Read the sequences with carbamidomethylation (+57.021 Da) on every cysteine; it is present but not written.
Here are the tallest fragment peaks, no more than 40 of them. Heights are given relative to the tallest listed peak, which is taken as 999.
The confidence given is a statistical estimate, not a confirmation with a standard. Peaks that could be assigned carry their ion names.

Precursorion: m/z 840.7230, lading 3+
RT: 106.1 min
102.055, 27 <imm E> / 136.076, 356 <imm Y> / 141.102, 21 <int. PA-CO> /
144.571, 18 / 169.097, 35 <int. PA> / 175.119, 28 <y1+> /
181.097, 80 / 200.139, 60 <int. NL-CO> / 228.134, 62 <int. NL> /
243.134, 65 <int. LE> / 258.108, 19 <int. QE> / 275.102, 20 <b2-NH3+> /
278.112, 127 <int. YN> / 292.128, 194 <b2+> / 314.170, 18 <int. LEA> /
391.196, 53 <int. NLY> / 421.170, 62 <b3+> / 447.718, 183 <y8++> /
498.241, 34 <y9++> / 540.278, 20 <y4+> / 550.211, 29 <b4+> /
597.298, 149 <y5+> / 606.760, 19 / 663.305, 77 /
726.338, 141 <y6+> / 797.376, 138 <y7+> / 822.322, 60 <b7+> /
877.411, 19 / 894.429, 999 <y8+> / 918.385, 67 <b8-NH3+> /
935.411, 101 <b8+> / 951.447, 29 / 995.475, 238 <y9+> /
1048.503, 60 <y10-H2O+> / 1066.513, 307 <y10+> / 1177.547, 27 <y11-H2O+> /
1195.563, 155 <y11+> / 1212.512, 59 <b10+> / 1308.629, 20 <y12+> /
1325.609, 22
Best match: YQEETGNLYNLEATPAEGTTYR
Match confidence: 99%
Not ruled out: n/a
PTMs: none
Calculated mass: 2519.1452 Da
Intensity explained: 94%
Bonds covered: 15 of 21
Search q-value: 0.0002
From protein: Anaerobic ribonucleoside-triphosphate reductase (nrdD, B9L713)
Residues: 553-574
Observed mass: 2519.147 Da

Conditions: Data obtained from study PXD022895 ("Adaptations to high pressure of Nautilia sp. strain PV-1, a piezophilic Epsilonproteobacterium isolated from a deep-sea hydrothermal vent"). Sample source (organism): Nautilia sp. PV-1. Conditions of this sample: strain: PV-1; material: cells; genome: NZ_CP026530. Proteolysis: trypsin. Note that the instrument was Q Exactive HF.